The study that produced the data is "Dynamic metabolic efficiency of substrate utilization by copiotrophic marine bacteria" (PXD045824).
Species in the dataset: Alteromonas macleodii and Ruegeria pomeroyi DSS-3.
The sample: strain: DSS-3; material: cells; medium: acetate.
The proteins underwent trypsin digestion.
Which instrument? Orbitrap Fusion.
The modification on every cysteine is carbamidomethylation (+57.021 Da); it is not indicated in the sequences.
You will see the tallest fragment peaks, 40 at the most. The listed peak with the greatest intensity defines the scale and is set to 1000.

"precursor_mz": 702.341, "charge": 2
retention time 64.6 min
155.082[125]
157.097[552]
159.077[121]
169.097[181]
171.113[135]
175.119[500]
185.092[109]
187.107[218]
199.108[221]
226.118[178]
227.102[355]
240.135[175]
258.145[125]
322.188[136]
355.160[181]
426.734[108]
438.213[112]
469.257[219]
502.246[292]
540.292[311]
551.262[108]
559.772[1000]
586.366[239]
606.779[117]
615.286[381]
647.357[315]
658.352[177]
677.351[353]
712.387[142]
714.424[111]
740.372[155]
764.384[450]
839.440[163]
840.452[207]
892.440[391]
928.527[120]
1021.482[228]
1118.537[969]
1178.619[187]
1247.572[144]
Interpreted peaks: 175.119: y_1 +R, 322.188: y_2 +F, 469.257: y_3 +F, 540.292: y_4 +A, 677.351: y_5 +H, 764.384: y_6 +S, 892.440: y_7 +Q, 1021.482: y_8 +E, 1118.537: y_9 +P, 559.772: y_9²⁺, 1247.572: y_10 +E, 157.097: b_2 +GV, 615.286: b_11²⁺, 438.213: y_7-NH3²⁺, 502.246: y_8-H2O²⁺, 551.262: y_9-NH3²⁺, 258.145: a_3, 199.108: internal EP-CO, 227.102: internal EP, 355.160: internal PEQ
Putative peptide: GVEPEQSHAFFR (prob. 99%)
Modified residues: none
Chemical formula: C63H90N18O19
Share of listed intensity explained: 68%
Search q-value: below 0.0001
Protein: Heparinase II/III-like C-terminal domain-containing protein (SPO3375, Q5LN37)
Protein positions: 139-150
Precursor neutral mass: 1402.667 Da
Residues the ladder does not order: G1-V2